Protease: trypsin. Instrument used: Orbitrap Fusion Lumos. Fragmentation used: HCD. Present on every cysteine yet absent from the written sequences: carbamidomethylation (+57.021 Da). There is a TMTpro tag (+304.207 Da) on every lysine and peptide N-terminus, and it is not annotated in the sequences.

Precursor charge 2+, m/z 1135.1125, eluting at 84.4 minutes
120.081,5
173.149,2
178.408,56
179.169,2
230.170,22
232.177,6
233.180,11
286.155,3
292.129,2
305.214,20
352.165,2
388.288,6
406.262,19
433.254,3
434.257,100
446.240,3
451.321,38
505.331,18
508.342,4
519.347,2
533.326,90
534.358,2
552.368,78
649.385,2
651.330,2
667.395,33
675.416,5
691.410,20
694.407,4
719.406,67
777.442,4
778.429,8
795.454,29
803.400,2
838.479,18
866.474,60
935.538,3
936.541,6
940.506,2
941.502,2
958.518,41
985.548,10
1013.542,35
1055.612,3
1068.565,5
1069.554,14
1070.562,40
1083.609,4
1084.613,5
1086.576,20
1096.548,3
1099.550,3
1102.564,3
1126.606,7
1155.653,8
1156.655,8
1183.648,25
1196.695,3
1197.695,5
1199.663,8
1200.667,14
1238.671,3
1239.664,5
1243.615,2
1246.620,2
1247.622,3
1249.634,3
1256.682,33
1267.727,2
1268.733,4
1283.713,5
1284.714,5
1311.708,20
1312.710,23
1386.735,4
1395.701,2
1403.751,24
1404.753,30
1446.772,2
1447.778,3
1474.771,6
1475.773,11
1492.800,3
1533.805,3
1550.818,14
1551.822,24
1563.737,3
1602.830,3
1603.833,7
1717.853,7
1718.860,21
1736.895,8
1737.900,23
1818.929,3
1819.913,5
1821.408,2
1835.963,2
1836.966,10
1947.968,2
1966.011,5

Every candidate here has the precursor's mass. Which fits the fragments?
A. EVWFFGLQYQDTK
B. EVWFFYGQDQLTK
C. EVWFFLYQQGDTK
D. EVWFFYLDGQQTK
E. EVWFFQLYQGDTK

Answer: A

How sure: 99%
Explained peaks: 434.26 (b1); 533.33 (b2); 552.37 (y2); 719.41 (b3); 866.47 (b4); 958.52 (y5); 1070.56 (b6); 451.32 (y1); 1013.54 (b5); 667.40 (y3); 1256.68 (y8); 1404.75 (y9 iso1); 795.45 (y4); 1183.65 (b7); 1403.75 (y9); 1551.82 (y10 iso1); 1312.71 (b8 iso1); 691.41 (a3); 1086.58 (y6); 1311.71 (b8); 305.21 (whole tag); 406.26 (a1); 838.48 (a4); 505.33 (a2); 1069.55 (y6-NH3); 1550.82 (y10); 985.55 (a5); 1199.66 (y7); 1156.66 (a7 iso1); 1155.65 (a7); 1736.90 (y11); 778.43 (y4-NH3); 1126.61 (precursor-NH3^2+); 1717.85 (b11); 1474.77 (b9); 1284.71 (a8 iso1); 1239.66 (y8-NH3); 1068.57 (y6-H2O); 1283.71 (a8); 120.08 (imm(F)); 1386.74 (y9-NH3); 777.44 (y4-H2O); 1447.78 (a9 iso1); 1602.83 (b10); 446.24 (int. FGLQ); 286.16 (int. VW); 1533.81 (y10-NH3); 1238.67 (y8-H2O); 1835.96 (y12); 941.50 (y5-H2O iso1); 292.13 (int. QY); 649.39 (y3-H2O); 1446.77 (a9); 534.36 (y2-H2O); 352.17 (int. FFG); 940.51 (y5-H2O)